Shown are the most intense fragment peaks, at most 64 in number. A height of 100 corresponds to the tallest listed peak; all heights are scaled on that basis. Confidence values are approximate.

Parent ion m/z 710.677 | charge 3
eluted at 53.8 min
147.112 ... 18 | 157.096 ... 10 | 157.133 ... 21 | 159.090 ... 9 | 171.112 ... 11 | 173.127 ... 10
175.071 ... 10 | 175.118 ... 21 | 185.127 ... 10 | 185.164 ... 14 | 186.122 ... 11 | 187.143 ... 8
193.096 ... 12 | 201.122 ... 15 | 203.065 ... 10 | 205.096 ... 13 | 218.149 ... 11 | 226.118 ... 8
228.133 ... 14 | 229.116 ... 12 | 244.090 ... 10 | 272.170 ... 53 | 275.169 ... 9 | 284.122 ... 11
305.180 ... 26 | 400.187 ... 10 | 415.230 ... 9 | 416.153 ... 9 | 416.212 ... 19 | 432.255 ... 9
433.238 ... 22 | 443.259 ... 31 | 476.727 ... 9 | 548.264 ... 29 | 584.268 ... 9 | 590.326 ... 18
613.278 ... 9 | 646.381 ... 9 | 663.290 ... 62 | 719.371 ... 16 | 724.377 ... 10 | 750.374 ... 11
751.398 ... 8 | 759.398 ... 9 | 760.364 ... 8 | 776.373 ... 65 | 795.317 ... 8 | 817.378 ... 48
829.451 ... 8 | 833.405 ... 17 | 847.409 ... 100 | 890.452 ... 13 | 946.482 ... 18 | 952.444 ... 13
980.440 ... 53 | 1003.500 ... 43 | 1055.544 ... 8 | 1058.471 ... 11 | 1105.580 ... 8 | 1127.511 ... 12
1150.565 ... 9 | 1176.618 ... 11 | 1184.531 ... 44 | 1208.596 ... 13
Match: [Carbamidomethyl]-KPGDFGTGYFGVALDDQSAK - 75%; K[Carbamidomethyl]PGDFGTGYFGVALDDQSAK - 10%; other - 15%
Protein match: Protein fucoxanthin chlorophyll a/c protein (Lhcf17, B7GC99)
Location: 147-166
Organism: Phaeodactylum tricornutum
Identified fragments (first sequence): 147.112 y1 | 157.096 int GV | 157.133 int AL-CO | 171.112 int VA | 185.127 int AL | 186.122 b1 | 201.122 y2-NH3 | 205.096 int FG | 218.149 y2 | 228.133 int GVA | 229.116 int LD | 244.090 int DQ | 305.180 y3 | 400.187 b8-H2O++ | 415.230 y4-H2O | 416.212 y4-NH3 | 433.238 y4 | 548.264 y5 | 663.290 y6 | 760.364 b7 | 776.373 y7 | 817.378 b8 | 847.409 y8 | 946.482 y9 | 952.444 a9 | 980.440 b9 | 1003.500 y10 | 1127.511 b10 | 1150.565 y11 | 1184.531 b11

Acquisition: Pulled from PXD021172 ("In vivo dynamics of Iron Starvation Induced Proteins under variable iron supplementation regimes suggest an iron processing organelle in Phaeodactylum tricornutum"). Sample: Phaeodactylum tricornutum. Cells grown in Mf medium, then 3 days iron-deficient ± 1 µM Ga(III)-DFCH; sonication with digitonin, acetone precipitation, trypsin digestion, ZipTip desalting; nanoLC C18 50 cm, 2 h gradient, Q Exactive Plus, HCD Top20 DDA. Sample conditions: material: cells. Protein digestion was performed with trypsin. MS instrument: Q Exactive Plus.